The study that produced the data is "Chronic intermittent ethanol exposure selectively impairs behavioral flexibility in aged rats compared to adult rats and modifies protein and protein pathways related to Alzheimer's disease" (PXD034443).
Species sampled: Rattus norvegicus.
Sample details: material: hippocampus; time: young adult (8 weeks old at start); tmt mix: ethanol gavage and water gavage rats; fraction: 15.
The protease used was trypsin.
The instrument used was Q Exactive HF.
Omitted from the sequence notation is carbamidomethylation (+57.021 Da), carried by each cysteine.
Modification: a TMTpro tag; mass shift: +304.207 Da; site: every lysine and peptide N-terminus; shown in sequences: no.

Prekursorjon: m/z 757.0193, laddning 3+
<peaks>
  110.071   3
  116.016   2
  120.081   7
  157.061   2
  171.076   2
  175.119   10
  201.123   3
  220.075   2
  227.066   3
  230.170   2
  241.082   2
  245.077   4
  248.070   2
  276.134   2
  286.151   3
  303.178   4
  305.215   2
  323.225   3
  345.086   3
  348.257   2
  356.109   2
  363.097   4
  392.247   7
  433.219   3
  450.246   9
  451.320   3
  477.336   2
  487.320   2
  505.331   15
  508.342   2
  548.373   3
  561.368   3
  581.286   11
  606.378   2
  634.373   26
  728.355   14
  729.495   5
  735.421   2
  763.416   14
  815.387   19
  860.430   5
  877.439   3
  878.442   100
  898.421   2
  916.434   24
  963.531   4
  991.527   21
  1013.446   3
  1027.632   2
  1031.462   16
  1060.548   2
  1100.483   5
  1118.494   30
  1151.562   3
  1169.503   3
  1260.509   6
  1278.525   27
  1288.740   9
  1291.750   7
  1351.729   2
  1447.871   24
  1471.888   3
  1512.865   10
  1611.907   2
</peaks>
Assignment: SLEEDICSDTSFMFQR
Estimated confidence: very high
Alternatives: none close
Molecular formula: C90[13C]7H150N22[15N]2O34S2; Calculated mass: 2268.0363 Da; Mass error: -0.1 ppm; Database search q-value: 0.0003; Order not fixed by the main ion series: none
Peak identities: 878.44 is b5, 1118.49 is y9, 1278.53 is y10, 634.37 is b3, 916.43 is y7, 991.53 is b6, 815.39 is y6, 1031.46 is y8, 505.33 is b2, 728.36 is y5, 763.42 is b4, 581.29 is y4, 175.12 is y1, 450.25 is y3, 120.08 is imm F, 392.25 is b1, 1260.51 is y10-18, 1100.48 is y9-18, 860.43 is b5-18, 303.18 is y2, 245.08 is internal ED, 363.10 is internal CSD, 963.53 is a6, 1151.56 is b7, 286.15 is y2-17, 227.07 is internal ED-18, 345.09 is internal CSD-18, 433.22 is y3-17, 1013.45 is y8-18, 898.42 is y7-18, 305.22 is tag ion, 606.38 is a3, 735.42 is a4, 487.32 is b2-18, 248.07 is internal CS, 220.08 is internal CS-28, 477.34 is a2, 276.13 is internal FQ